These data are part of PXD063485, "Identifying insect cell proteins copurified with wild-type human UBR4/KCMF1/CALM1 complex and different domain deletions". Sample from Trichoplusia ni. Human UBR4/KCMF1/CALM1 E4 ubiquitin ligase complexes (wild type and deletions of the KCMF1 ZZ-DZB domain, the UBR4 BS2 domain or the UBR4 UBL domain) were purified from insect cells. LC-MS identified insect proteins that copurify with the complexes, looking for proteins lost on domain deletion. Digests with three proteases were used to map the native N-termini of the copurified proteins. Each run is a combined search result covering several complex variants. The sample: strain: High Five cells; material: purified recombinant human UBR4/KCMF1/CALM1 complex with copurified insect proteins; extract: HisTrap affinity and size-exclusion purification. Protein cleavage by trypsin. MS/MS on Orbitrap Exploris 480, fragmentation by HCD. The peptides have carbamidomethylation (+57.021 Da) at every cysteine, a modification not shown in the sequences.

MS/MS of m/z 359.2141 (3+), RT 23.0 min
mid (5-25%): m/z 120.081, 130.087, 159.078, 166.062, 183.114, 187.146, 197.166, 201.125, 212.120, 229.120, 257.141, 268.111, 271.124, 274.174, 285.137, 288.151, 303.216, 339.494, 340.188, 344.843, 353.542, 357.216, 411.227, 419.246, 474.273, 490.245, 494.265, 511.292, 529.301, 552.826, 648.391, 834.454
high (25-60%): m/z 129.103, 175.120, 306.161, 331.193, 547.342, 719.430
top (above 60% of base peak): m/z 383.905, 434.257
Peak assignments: 303.216 y2, 434.257 y3, 547.342 y4, 274.174 y4(2+), 648.391 y5, 719.430 y6, 834.454 y7, 474.273 y8(2+), 357.216 b3, 529.301 b5, 129.103 y1-18, 130.087 y1-17, 340.188 b3-17, 411.227 b4-17, 511.292 b5-18, 353.542 p-17(3+), 201.125 int LD-28, 229.120 int LD, 288.151 int MR
Best hit: KLDATIMRK (prob. 99%)
PTMs: none
Formula: C46H86N14O13S
Theoretical neutral mass: 1074.6219 Da
Precursor mass error: -1.4 ppm
Matched intensity: 52%
Protein match: Brahma-associated protein of 60 kDa isoform X1 (LOC113508807, A0A7E5X4V9)
Organism: Trichoplusia ni
Neutral mass: 1074.620 Da